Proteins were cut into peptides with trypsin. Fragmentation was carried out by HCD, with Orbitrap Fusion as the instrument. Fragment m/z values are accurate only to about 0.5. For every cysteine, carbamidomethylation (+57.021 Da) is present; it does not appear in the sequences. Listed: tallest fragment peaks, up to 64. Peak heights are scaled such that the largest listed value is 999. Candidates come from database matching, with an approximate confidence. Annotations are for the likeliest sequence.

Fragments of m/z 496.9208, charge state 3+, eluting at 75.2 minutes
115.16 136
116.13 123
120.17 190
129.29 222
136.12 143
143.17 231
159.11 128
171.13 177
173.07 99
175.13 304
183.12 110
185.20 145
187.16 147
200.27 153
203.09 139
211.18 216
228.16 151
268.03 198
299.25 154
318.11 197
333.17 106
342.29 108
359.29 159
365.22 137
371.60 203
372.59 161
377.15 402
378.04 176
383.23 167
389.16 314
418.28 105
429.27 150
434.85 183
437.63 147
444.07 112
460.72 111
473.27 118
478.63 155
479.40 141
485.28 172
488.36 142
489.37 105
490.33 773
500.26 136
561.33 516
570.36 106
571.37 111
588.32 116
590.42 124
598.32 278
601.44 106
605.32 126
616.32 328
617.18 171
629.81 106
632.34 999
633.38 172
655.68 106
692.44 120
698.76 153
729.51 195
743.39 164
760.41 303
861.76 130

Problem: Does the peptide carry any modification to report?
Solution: No, there is none to report.

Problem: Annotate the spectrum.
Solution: 175.13 [y1 +R] | 377.15 [y3 +SD] | 490.33 [y4 +L] | 561.33 [y5 +A] | 632.34 [y6 +A] | 760.41 [y7 +Q] | 228.16 [b2 +VQ] | 299.25 [b3 +A] | 616.32 [b6 +MDA] | 365.22 [b7^2+ +L] | 429.27 [b8^2+ +Q] | 500.26 [b10^2+ +AA] | 598.32 [b6-18] | 588.32 [a6] | 617.18 [b6 isotope] | 633.38 [y6 isotope]

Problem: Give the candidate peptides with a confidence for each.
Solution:
- VQAMDALQAALSDR	confident

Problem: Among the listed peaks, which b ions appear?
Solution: b2, b3, b6, b7, b8 and b10.

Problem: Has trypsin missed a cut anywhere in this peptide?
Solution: No missed sites.